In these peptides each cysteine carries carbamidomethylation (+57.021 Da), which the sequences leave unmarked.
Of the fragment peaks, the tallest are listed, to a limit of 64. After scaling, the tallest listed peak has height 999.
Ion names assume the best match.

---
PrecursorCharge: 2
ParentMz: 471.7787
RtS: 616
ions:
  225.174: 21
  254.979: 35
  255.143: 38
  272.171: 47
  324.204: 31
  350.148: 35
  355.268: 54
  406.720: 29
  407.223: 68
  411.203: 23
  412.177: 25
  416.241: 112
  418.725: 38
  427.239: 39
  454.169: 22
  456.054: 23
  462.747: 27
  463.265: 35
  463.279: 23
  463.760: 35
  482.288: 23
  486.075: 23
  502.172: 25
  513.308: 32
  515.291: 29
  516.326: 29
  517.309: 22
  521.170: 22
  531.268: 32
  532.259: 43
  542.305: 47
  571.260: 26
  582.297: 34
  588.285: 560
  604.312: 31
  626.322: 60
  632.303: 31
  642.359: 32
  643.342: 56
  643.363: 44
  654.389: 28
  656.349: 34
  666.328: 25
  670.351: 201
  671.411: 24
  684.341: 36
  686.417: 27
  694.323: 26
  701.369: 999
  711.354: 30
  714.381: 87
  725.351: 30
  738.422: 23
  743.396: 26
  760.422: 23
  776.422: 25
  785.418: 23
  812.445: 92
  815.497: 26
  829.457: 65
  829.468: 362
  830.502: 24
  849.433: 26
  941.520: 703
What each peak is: y4 531.268, y5 +G 588.285, y6 +I 701.369, y7 +K 829.468, b3 +IKI 355.268, b6 +GNQ 654.389, y5-NH3 571.260, y6-NH3 684.341, y7-NH3 812.445, y7-NH3 2+ 406.720, precursor-NH3 2+ 463.265
Candidates, best first: {"IKIGNQNR": 0.99}
PTMs: none; Formula: C39H71N15O12; Monoisotopic mass: 941.5407 Da; Precursor error: +2.3 ppm; Backbone bonds with an ion: 5 of 7; Organism: Brucella abortus

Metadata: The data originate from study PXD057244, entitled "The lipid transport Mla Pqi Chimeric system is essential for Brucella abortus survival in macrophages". The sample material stems from Brucella abortus. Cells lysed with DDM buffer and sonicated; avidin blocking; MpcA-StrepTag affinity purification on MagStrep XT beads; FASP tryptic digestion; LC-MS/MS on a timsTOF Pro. The sample: material: cell lysate; extract: Strep-tag affinity pull-down of MpcA (MagStrep XT beads). The enzyme used for digestion was trypsin. What were the spectra measured on? timsTOF Pro.